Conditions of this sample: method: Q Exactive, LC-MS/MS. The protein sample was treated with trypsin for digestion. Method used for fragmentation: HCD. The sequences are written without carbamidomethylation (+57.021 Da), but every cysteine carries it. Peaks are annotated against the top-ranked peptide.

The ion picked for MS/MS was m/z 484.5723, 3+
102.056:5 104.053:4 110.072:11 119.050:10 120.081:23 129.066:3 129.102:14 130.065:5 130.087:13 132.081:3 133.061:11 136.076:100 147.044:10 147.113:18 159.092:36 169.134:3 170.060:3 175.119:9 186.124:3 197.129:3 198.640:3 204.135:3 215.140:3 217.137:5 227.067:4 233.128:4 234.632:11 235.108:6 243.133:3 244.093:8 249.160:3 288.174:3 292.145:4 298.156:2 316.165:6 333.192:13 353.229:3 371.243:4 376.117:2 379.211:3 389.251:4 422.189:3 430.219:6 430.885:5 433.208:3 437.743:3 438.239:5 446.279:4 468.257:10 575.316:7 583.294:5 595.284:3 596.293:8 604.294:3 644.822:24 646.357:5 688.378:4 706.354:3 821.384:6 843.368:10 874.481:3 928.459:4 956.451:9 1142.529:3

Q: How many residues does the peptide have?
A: Residues: 11.

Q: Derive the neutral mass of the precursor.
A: 1450.695 Da [(m/z − 1.00728) × 3].

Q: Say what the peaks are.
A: y1 (147.113), y2 (333.192), y3 (446.279), y4 (575.316), y5 (706.354), y6 (821.384), y9^2 (596.293), y10^2 (644.822), y10^3 (430.219), b5^2 (316.165), y1-18 (129.102), y1-17 (130.087), a2 (233.128), internal PV-28 (169.134), internal PV (197.129), internal EL-28 (215.140), internal EL (243.133), internal PVR (353.229), internal DME (376.117), internal PVRN(+0.98) (468.257), imm(E) (102.056), imm(M) (104.053), imm(Y) (136.076), imm(W) (159.092)

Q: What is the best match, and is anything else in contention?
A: YPVRN(+0.98)DMELWK, 0.99